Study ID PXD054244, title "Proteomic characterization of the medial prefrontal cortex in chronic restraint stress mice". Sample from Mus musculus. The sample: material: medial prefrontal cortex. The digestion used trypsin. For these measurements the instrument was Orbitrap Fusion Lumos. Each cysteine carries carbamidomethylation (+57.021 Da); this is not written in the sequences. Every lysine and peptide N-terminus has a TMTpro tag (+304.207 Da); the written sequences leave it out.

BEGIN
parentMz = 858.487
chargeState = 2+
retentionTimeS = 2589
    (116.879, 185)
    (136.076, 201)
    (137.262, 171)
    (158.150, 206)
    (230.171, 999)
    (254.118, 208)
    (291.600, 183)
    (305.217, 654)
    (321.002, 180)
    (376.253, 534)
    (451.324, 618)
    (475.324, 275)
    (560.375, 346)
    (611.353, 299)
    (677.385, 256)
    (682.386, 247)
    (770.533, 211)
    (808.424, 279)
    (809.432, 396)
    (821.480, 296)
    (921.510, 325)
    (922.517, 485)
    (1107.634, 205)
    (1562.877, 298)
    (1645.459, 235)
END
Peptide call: AVSDMLIACK, probability 0.99
Calculated mass: 1714.9607 Da
Matched intensity: 42%
Bond coverage: 8 of 9
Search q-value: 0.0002
Residues whose order the peaks leave open: S3-D4
Peak identities: tag ion 305.217 | y1 451.324 | b1 376.253 | b6 921.510 | y2 611.353 | b5 808.424 | b2 475.324 | b4 677.385 | y3 682.386